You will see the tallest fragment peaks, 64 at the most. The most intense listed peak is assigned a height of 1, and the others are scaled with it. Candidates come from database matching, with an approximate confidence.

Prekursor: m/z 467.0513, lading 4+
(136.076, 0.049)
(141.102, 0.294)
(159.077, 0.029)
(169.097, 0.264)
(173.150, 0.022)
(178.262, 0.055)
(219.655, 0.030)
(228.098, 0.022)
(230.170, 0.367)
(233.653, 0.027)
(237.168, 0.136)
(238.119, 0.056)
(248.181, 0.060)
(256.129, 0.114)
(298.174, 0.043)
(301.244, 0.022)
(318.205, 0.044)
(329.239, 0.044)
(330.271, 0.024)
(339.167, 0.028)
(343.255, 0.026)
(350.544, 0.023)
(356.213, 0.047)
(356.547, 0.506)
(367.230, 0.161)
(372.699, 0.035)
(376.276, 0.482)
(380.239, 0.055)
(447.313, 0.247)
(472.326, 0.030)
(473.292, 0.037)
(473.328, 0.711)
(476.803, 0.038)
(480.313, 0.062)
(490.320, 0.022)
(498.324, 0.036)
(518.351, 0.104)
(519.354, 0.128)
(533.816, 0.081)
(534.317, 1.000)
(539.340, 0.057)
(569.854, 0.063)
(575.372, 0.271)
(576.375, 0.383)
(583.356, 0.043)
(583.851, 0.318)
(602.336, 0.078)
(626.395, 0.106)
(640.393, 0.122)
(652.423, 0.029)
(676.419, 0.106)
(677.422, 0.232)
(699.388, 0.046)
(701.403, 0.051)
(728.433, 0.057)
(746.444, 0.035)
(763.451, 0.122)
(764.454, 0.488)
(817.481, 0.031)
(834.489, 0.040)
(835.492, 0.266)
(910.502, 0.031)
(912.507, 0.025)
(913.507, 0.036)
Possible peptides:
1. [TMT6plex]-HVEK[TMT6plex]DVLIPK[TMT6plex] [high, 99%]
Mods: a TMT 6/10/11-plex tag on the N-terminus, a TMT 6/10/11-plex tag on K4 and a TMT 6/10/11-plex tag on K10
Formula: C78[13C]12H152N17[15N]3O21
Calculated monoisotopic mass: 1864.1755 Da
Precursor error: +0.3 ppm
Share of listed intensity explained: 48%
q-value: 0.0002
Explained peaks:
- 230.170: intact tag
- 233.653: b_2++
- 237.168: y_2++
- 298.174: b_3++
- 318.205: b_4+++
- 356.547: b_5+++
- 367.230: b_1
- 376.276: y_1
- 473.292: K[TMT6plex]D internal
- 473.328: y_2
- 476.803: b_4++
- 534.317: b_5++
- 583.851: b_6++
- 602.336: EK[TMT6plex]D internal
- 640.393: b_7++
- 701.403: VEK[TMT6plex]D internal

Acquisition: Organism of origin: Cricetulus griseus. Conditions of this sample: tmt channels: CHO-K1-IgG cells, CHL-YN-IgG cells, lung tissue (triplicates); fraction: 12. Peptides were produced with trypsin as the protease. Peptides were fragmented with HCD and the spectra were recorded on Orbitrap Fusion Lumos.